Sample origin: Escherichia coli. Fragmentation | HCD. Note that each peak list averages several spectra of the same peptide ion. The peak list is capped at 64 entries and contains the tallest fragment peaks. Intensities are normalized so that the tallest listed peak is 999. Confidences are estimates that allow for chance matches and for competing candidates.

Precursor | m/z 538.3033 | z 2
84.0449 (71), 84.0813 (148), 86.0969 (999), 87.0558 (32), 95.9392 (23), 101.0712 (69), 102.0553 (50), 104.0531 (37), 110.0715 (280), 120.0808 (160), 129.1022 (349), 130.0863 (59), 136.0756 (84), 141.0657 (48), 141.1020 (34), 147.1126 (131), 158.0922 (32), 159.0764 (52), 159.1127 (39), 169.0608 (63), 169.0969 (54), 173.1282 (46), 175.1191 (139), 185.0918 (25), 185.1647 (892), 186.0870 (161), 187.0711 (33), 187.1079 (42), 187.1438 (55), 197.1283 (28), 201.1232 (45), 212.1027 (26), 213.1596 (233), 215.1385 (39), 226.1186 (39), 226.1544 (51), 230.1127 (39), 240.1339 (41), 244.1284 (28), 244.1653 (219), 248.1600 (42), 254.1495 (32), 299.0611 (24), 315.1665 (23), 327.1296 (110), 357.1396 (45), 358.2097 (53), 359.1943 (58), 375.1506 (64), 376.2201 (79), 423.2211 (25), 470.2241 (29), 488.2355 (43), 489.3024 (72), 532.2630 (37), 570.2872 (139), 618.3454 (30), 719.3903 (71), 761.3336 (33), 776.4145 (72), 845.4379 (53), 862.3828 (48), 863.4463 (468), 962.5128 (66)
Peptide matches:
  LVSGTEIQTK - almost certain
PTMs: none
Molecular formula: C46H82N12O17
Explained intensity: 67%
Backbone bonds with an ion: 9 of 9
Species: Escherichia coli
Residues the ladder does not order: none
Identified fragments: 84.0449 -> E-H2O immonium | 84.0813 -> K-NH3 immonium | 86.0969 -> L/I immonium | 101.0712 -> Q immonium | 102.0553 -> E immonium | 129.1022 -> y1-H2O | 130.0863 -> y1-NH3 | 141.0657 -> internal-GT-H2O | 147.1126 -> y1 | 159.0764 -> internal-GT | 159.1127 -> internal-VS-CO | 169.0969 -> internal-VS-H2O | 185.1647 -> a2 | 187.1079 -> internal-VS | 212.1027 -> internal-QT-H2O | 213.1596 -> b2 | 226.1186 -> internal-VSG-H2O | 230.1127 -> internal-QT | 244.1284 -> internal-VSG | 248.1600 -> y2 | 358.2097 -> y3-H2O | 359.1943 -> y3-NH3 | 375.1506 -> internal-SGTE | 376.2201 -> y3 | 423.2211 -> y8-H2O++ | 489.3024 -> y4 | 618.3454 -> y5 | 719.3903 -> y6 | 776.4145 -> y7 | 845.4379 -> y8-H2O | 863.4463 -> y8 | 962.5128 -> y9